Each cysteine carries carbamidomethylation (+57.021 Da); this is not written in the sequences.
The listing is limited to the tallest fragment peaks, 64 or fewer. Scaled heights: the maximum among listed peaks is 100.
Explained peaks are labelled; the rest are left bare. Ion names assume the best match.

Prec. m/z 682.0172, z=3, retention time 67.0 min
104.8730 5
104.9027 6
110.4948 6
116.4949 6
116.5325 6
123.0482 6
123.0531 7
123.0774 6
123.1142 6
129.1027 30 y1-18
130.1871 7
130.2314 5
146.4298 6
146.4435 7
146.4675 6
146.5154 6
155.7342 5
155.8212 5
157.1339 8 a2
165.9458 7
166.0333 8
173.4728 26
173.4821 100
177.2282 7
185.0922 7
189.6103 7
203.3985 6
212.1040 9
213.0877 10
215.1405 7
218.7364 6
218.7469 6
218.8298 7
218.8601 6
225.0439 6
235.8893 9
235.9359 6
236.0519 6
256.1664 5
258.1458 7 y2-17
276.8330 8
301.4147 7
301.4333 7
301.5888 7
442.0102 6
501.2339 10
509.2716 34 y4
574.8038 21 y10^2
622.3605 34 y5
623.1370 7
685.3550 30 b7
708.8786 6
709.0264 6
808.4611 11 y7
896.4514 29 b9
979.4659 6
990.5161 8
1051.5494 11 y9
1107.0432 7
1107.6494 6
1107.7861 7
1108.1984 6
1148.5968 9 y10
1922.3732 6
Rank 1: ALKEAGDPNPDQSVISFQK
ID confidence: 90%
Formula: C89H142N24O31
Calculated monoisotopic mass: 2043.0273 Da
Precursor error: +1.2 ppm
Explained intensity: 33%
Protein: Amino acid ABC transporter, amino acid-binding protein (DVU_0752, Q72E27)
Taxon: Nitratidesulfovibrio vulgaris
Stretches of unproven order: A1-D7, P8-N9, D11-Q12, S13-V14, S16-K19

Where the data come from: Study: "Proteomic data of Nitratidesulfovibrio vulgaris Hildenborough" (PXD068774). Sample origin: Nitratidesulfovibrio vulgaris str. Hildenborough. Protein digestion was performed with trypsin. For these measurements the instrument was Orbitrap Fusion and fragmentation was done by HCD.